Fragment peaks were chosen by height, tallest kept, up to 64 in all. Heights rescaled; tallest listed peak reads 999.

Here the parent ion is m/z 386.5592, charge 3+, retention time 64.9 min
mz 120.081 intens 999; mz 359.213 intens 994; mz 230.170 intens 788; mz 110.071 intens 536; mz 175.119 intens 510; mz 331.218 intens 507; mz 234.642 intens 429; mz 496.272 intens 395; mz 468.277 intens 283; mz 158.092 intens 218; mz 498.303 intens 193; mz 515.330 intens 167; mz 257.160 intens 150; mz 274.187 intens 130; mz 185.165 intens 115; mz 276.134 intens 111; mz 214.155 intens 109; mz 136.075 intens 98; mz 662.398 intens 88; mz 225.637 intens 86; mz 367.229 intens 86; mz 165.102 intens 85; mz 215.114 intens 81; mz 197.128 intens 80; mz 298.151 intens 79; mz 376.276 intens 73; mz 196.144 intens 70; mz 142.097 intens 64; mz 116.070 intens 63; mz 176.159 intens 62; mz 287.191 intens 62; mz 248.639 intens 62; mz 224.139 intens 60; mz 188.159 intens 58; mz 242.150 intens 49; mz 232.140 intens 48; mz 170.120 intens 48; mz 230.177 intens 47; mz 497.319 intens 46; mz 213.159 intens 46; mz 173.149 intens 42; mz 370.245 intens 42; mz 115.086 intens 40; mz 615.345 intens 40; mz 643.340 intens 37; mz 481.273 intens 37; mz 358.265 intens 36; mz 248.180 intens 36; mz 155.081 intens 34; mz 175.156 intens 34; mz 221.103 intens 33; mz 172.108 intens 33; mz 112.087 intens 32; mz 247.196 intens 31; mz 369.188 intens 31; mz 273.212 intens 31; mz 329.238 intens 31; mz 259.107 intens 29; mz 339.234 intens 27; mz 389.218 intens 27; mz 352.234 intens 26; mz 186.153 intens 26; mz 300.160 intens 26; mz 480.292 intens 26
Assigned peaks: {"imm(H)": 110.071, "imm(R-NH3)": 112.087, "imm(F)": 120.081, "y1-NH3": 158.092, "y1": 175.119, "internal LV-CO": 185.165, "internal LV": 213.159, "internal QL-CO": 214.155, "tag ion": 230.170, "internal QL": 242.150, "b2 2+": 248.639, "y2-NH3": 257.160, "y2": 274.187, "internal FQ": 276.134, "a1": 331.218, "b1": 359.213, "y3-NH3": 370.245, "internal FQL": 389.218, "a2": 468.277, "b2": 496.272, "y4-H2O": 497.319, "y4-NH3": 498.303, "y4": 515.330, "a3": 615.345, "b3": 643.340, "y5": 662.398}
Proposed sequence: [+229.1629]-EHFQLVR
Reliability: 0.90
Runners-up: n/a
Modifications: a TMT 6/10/11-plex tag on the N-terminus
Monoisotopic mass: 1156.6556 Da
Precursor error: +0.2 ppm
Backbone bonds with an ion: 5 of 6
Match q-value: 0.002
Residues the ladder does not order: Q4-L5

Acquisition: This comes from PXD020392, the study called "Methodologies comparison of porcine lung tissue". The sample was prepared from Sus scrofa domesticus. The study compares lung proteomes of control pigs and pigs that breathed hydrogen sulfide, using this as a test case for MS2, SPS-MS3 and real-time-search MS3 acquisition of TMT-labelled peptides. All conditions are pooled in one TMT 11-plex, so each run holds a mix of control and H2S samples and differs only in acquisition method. Recorded for this sample: material: lung tissue; tmt mix: control and hydrogen sulfide inhalation lung samples; fraction: fraction 4. The digestion used trypsin. Fragmentation: HCD; instrument: Orbitrap Fusion Lumos.